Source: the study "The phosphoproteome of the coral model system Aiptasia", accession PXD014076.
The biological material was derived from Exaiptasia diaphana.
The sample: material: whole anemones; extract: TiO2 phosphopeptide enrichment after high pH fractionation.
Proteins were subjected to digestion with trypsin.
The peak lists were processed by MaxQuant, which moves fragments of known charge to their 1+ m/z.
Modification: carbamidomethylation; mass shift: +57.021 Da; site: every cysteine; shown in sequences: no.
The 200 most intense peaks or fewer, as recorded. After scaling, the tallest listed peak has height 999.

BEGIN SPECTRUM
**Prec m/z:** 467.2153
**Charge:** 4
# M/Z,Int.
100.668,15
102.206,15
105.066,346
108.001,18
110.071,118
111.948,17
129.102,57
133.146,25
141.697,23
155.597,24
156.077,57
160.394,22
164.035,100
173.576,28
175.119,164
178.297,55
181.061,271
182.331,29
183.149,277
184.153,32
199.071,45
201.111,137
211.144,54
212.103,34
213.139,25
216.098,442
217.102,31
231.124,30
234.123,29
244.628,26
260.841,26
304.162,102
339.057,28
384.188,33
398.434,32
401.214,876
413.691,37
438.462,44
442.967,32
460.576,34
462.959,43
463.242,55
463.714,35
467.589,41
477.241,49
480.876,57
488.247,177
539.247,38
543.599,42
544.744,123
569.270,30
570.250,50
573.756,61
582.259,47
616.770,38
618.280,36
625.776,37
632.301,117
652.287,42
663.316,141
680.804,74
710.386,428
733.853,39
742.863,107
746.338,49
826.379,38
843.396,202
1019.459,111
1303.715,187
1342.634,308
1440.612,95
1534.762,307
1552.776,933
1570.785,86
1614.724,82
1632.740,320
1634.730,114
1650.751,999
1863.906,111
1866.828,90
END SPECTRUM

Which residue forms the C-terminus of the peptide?
R, that is, arginine.

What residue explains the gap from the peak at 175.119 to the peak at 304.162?
The spacing of 129.043 matches glutamate (E), whose residue mass is 129.043.

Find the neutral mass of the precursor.
Neutral mass = 4 × (m/z − 1.00728) = 1864.832 Da.

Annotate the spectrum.
1650.751 is y14; 1552.776 is y14-H3PO4; 401.214 is y3; 216.098 is b2; 1632.740 is y14-H2O; 1342.634 is y12-H3PO4; 183.149 is internal PI-CO; 843.396 is y8; 488.247 is y4; 175.119 is y1; 201.111 is y3^2; 110.071 is H immonium; 632.301 is y6; 304.162 is y2; 1440.612 is y12; 680.804 is b12-H2O^2; 480.876 is y12^3; 463.242 is b8-H3PO4^2; 211.144 is internal PI; 746.338 is y7; 199.071 is b2-NH3; 462.959 is precursor-NH3^4; 652.287 is y11^2; 413.691 is y8-NH3^2; 212.103 is internal PN; 384.188 is y3-NH3; 184.153 is internal PI-CO iso1; 217.102 is b2 iso1; 244.628 is y4^2

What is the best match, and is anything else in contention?
SQPIHRHS(+79.97)PNSGSPER
Est. probability: 0.99